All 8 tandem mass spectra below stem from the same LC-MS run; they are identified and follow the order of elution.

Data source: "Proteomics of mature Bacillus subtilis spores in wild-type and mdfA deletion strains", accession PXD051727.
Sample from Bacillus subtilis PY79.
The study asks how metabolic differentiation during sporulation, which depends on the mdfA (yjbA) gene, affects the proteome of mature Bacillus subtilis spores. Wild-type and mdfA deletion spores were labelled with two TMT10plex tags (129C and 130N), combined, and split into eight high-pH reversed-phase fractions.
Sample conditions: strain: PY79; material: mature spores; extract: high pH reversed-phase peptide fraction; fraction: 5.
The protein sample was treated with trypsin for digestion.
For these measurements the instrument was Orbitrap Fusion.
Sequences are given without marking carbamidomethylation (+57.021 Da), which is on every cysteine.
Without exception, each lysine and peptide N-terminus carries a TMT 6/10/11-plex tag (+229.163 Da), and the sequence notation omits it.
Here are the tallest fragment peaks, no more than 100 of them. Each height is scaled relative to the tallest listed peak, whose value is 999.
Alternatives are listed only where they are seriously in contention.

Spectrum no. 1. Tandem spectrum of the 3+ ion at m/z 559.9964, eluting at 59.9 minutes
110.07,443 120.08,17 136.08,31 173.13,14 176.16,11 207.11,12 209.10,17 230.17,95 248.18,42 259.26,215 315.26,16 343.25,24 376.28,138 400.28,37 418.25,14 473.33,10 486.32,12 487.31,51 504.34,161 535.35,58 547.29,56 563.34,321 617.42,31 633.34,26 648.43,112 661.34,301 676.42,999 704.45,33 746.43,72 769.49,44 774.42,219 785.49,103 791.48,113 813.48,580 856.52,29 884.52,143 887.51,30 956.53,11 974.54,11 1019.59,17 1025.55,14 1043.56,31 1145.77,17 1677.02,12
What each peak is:
376.28: y1 +K
504.34: y2 +Q
617.42: y3 +I
704.45: y4 +S
791.48: y5 +S
418.25: b2 +ST
547.29: b3 +E
661.34: b4 +N
774.42: b5 +L
887.51: b6 +I
974.54: b7 +S
486.32: y2-H2O
487.31: y2-NH3
956.53: b7-H2O
1043.56: b8-H2O
633.34: a4
746.43: a5
230.17: intact tag
Top hit: STENLISSIQK
Confidence: very high
Also possible: none

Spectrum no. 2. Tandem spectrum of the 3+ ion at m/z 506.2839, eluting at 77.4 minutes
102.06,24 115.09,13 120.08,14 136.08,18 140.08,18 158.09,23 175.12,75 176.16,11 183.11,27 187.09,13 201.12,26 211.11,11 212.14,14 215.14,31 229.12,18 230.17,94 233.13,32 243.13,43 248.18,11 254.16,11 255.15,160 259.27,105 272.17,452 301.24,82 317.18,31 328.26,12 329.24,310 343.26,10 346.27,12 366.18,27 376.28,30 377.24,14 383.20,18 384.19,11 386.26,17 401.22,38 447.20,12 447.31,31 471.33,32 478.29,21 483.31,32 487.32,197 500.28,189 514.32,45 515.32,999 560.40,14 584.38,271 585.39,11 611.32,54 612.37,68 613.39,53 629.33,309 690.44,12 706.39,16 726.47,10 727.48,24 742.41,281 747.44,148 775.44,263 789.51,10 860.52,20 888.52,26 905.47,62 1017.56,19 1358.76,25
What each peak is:
175.12: y1 +R
272.17: y2 +P
401.22: y3 +E
500.28: y4 +V
629.33: y5 +E
742.41: y6 +L
905.47: y7 +Y
329.24: b1 +V
515.32: b2 +W
612.37: b3 +P
775.44: b4 +Y
888.52: b5 +L
1017.56: b6 +E
158.09: y1-NH3
254.16: y2-H2O
255.15: y2-NH3
383.20: y3-H2O
384.19: y3-NH3
611.32: y5-H2O
301.24: a1
487.32: a2
584.38: a3
747.44: a4
860.52: a5
201.12: int EV-CO
211.11: int EV-H2O
215.14: int LE-CO
229.12: int EV
243.13: int LE
447.20: int WPY
102.06: Imm-E
136.08: Imm-Y
230.17: intact tag
Top hit: VWPYLEVEPR
Confidence: very high
Also possible: none
Likely co-fragmented peptide: AVNVIVEIAK, charge 3, m/z 505.33; its peaks: y1 376.28, y2 447.31, b3 514.32, y3 560.40, b4 613.39, b5 726.47

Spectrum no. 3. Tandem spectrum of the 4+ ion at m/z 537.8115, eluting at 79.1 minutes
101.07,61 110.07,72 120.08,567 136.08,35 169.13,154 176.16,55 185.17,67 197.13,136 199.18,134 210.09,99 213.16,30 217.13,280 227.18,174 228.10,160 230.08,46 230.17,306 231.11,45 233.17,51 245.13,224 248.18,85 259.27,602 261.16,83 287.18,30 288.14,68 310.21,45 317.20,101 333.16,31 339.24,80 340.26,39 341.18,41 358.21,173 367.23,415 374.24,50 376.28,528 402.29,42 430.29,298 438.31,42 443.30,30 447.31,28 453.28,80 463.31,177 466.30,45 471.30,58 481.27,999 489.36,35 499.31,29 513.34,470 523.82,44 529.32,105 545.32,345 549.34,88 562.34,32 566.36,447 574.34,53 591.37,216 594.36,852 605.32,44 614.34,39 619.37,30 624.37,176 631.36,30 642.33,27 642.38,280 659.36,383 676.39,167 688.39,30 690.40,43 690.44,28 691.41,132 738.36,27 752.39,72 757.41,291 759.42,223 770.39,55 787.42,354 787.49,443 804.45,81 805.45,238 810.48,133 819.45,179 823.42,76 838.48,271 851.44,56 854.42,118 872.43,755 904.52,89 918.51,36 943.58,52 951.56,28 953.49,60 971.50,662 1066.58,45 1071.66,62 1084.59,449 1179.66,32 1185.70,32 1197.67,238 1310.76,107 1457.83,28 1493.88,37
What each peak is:
376.28: y1 +K
513.34: y2 +H
642.38: y3 +E
757.41: y4 +D
872.43: y5 +D
971.50: y6 +V
1084.59: y7 +L
1197.67: y8 +L
1310.76: y9 +L
1457.83: y10 +F
367.23: b1 +H
481.27: b2 +N
594.36: b3 +L
691.41: b4 +P
838.48: b5 +F
951.56: b6 +L
624.37: y3-H2O
854.42: y5-H2O
953.49: y6-H2O
1066.58: y7-H2O
1179.66: y8-H2O
523.82: b7-H2O 2+
339.24: a1
453.28: a2
566.36: a3
810.48: a5
185.17: int LV-CO
199.18: int LL-CO
213.16: int LV
217.13: int PF-CO
227.18: int LL
233.17: int FL-CO
245.13: int PF
261.16: int FL
340.26: int LLL
358.21: int LPF
374.24: int FLL
471.30: int LPFL
110.07: Imm-H
120.08: Imm-F
230.17: intact tag
Top hit: HNLPFLLLVDDEHK
Confidence: very high
Also possible: none

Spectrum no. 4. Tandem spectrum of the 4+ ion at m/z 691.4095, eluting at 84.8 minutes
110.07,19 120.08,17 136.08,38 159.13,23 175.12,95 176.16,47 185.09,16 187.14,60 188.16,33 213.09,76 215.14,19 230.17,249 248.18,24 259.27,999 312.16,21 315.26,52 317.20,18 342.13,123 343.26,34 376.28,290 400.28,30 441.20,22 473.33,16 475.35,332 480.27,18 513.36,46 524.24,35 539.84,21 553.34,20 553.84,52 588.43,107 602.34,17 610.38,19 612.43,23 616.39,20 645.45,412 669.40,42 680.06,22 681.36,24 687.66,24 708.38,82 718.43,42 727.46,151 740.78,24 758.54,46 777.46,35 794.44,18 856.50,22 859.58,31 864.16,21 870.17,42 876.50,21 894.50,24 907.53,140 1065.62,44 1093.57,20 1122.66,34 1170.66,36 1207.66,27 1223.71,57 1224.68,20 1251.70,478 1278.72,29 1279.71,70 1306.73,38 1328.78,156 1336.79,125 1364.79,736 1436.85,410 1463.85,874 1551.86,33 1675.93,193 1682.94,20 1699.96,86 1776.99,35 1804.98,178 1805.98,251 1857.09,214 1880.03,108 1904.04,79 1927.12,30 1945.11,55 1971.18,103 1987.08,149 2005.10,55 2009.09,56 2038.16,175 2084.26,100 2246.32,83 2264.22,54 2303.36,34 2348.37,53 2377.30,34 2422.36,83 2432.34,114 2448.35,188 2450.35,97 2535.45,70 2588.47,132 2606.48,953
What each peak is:
376.28: y1 +K
475.35: y2 +V
588.43: y3 +I
645.45: y4 +G
758.54: y5 +I
859.58: y6 +T
1223.71: y18 2+
317.20: b1 +S
480.27: b2 +Y
708.38: b4 +ID
1122.66: b6 +KG
1251.70: b7 +E
1364.79: b8 +L
1463.85: b9 +V
1675.93: b11 +PD
1804.98: b12 +E
1904.04: b13 +V
2005.10: b14 +T
1987.08: b14-H2O
1336.79: a8
1776.99: a12
312.16: int VPD
342.13: int PDE
441.20: int VPDE
136.08: Imm-Y
230.17: intact tag
1805.98: b12 isotope
Top hit: SYIDKGELVPDEVTIGIVK
Confidence: very high
Also possible: none

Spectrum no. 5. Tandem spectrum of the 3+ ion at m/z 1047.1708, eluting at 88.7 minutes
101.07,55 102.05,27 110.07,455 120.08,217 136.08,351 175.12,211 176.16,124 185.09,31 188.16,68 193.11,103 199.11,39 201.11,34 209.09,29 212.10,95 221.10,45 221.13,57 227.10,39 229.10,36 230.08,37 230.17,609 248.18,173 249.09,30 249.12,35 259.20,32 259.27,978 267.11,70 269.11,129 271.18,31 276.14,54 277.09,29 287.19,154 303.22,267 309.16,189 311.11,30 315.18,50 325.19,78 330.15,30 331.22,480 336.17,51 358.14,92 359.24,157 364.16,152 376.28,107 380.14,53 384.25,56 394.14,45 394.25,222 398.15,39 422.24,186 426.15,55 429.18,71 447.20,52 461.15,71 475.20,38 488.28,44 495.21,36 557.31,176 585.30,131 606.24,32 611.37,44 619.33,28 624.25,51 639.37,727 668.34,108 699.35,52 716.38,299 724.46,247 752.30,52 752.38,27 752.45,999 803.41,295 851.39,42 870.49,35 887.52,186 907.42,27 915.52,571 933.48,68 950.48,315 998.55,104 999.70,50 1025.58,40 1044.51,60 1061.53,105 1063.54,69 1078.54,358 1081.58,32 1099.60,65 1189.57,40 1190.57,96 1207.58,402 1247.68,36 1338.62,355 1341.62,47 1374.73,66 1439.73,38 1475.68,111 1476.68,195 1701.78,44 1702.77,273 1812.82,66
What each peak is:
175.12: y1 +R
359.24: y3 +AL
488.28: y4 +E
619.33: y5 +M
716.38: y6 +P
803.41: y7 +S
950.48: y8 +F
1078.54: y9 +Q
1207.58: y10 +E
1338.62: y11 +M
1475.68: y12 +H
1701.78: y14 +PE
851.39: y14 2+
331.22: b1 +T
639.37: b4 +PPN
752.45: b5 +L
915.52: b6 +Y
271.18: y2-NH3
699.35: y6-NH3
1189.57: y10-H2O
1812.82: y15-NH3
998.55: b7-CH4SO
1099.60: b8-CH4SO
1374.73: b10-CH4SO
303.22: a1
611.37: a4
724.46: a5
887.52: a6
185.09: int SP
199.11: int PE-CO
201.11: int PM-CO
209.09: int PE-H2O
212.10: int PN
221.13: int TF-CO
227.10: int PE
229.10: int PM
249.09: int M[Oxidation]T
249.12: int TF
267.11: int EH
269.11: int HM
276.14: int FQ
309.16: int PPN
311.11: int YM[Oxidation]
325.19: int PNL
358.14: int PME
364.16: int PEH
380.14: int EHM-H2O
398.15: int EHM
422.24: int PPNL
429.18: int PMEA
495.21: int PEHM
585.30: int PPNLY
624.25: int PEHME
752.30: int PEHMEQ
101.07: Imm-Q
102.05: Imm-E
110.07: Imm-H
120.08: Imm-F
136.08: Imm-Y
230.17: intact tag
1476.68: y12 isotope
Top hit: TPPNLYM[Oxidation]TFQPEHMEQFSPMEALR
Confidence: very high
Also possible: none

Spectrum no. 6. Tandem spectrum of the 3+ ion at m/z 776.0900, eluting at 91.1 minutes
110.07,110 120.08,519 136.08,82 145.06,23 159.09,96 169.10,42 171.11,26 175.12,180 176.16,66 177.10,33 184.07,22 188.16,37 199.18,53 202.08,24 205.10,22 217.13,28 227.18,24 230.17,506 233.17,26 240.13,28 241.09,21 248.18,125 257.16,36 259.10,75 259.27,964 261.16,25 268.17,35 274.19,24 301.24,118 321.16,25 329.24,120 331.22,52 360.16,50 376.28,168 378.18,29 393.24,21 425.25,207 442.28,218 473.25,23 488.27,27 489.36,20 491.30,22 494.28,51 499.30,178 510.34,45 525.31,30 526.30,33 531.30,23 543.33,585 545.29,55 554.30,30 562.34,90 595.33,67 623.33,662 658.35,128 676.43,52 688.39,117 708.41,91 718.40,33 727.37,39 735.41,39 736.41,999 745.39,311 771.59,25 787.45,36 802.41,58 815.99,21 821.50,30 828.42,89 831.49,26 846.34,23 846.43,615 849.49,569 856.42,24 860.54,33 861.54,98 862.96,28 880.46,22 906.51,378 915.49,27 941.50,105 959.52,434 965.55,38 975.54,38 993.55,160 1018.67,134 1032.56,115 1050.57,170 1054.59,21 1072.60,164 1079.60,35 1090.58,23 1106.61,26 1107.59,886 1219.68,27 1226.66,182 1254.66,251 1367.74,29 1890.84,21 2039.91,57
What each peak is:
175.12: y1 +R
274.19: y2 +V
442.28: y4 +PA
543.33: y5 +T
658.35: y6 +D
745.39: y7 +S
846.43: y8 +T
959.52: y9 +L
1072.60: y10 +L
1219.68: y11 +F
331.22: b1 +T
494.28: b2 +Y
623.33: b3 +E
736.41: b4 +I
849.49: b5 +L
906.51: b6 +G
993.55: b7 +S
1050.57: b8 +G
1107.59: b9 +G
1254.66: b10 +F
1367.74: b11 +L
257.16: y2-NH3
425.25: y4-NH3
525.31: y5-H2O
526.30: y5-NH3
727.37: y7-H2O
828.42: y8-H2O
941.50: y9-H2O
1054.59: y10-H2O
718.40: b4-H2O
831.49: b5-H2O
975.54: b7-H2O
1032.56: b8-H2O
595.33: a3
708.41: a4
821.50: a5
965.55: a7
1079.60: a9
1226.66: a10
145.06: int GS
169.10: int PA
171.11: int LG
184.07: int GSG-H2O
199.18: int IL-CO
202.08: int GSG
227.18: int IL
233.17: int FL-CO
259.10: int GSGG
261.16: int FL
268.17: int PAV
120.08: Imm-F
136.08: Imm-Y
230.17: intact tag
Top hit: TYEILGSGGFLLTSDTPAVR
Confidence: very high
Also possible: none

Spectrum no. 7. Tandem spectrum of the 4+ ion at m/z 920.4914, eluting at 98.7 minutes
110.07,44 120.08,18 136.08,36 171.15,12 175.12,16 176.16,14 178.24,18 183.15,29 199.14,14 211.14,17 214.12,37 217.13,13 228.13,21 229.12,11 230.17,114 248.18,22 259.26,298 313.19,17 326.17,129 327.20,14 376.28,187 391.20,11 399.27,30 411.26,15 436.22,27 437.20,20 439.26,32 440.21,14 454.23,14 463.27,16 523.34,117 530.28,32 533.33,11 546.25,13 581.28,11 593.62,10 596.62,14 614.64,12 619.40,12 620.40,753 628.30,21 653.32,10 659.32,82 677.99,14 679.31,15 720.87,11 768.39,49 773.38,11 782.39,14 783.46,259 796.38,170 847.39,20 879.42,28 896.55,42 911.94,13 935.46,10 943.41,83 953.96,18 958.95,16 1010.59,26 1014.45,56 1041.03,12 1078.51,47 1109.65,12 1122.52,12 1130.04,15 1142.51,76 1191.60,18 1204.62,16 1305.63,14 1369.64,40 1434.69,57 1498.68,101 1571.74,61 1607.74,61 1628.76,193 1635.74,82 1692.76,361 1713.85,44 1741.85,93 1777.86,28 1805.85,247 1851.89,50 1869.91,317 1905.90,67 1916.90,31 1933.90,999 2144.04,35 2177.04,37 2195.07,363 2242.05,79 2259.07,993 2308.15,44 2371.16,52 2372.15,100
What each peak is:
376.28: y1 +K
523.34: y2 +F
620.40: y3 +P
783.46: y4 +Y
896.55: y5 +L
1010.59: y6 +N
1109.65: y7 +V
530.28: b3 +GNE
659.32: b4 +E
796.38: b5 +H
943.41: b6 +M[Oxidation]
1014.45: b7 +A
1142.51: b8 +Q
628.30: b9 2+ +I
1369.64: b10 +N
1498.68: b11 +E
1635.74: b12 +H
1692.76: b13 +G
1805.85: b14 +I
1933.90: b15 +Q
2144.04: b17 +PI
2259.07: b18 +D
1130.04: b18 2+
2372.15: b19 +L
879.42: b6-CH4SO
1078.51: b8-CH4SO
1191.60: b9-CH4SO
1305.63: b10-CH4SO
1434.69: b11-CH4SO
1571.74: b12-CH4SO
1628.76: b13-CH4SO
1741.85: b14-CH4SO
1869.91: b15-CH4SO
958.95: b15-NH3 2+
2195.07: b18-CH4SO
2242.05: b18-NH3
2308.15: b19-CH4SO
768.39: a5
1607.74: a12
1777.86: a14
1905.90: a15
171.15: int VV-CO
183.15: int PI-CO
199.14: int VV
211.14: int PI
214.12: int VN
228.13: int IN
229.12: int ID
313.19: int AQI
326.17: int PID
327.20: int VNL
391.20: int NLY
439.26: int PIDL
454.23: int QPID
110.07: Imm-H
120.08: Imm-F
136.08: Imm-Y
230.17: intact tag
Top hit: GNEEHM[Oxidation]AQINEHGIQPIDLVVVNLYPFK
Confidence: very high
Also possible: none

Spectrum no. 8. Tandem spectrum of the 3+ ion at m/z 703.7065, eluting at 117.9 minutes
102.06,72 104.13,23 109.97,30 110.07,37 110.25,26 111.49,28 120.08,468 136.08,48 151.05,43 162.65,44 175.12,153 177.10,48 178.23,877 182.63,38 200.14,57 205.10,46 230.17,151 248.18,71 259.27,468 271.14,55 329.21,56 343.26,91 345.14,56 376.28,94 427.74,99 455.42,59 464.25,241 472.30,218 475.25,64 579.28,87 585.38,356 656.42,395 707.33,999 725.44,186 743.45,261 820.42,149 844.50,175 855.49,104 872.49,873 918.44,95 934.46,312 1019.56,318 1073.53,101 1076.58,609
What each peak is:
175.12: y1 +R
464.25: y4 +TTS
579.28: y5 +D
707.33: y7 +GA
820.42: y8 +L
934.46: y9 +N
343.26: b1 +L
472.30: b2 +E
585.38: b3 +I
656.42: b4 +A
743.45: b5 +S
872.49: b6 +E
1019.56: b7 +F
1076.58: b8 +G
1073.53: y11-NH3
725.44: b5-H2O
844.50: a6
177.10: int FG-CO
205.10: int FG
271.14: int GVN
345.14: int GADT
102.06: Imm-E
120.08: Imm-F
230.17: intact tag
Top hit: LEIASEFGVNLGADTTSR
Confidence: very high
Also possible: none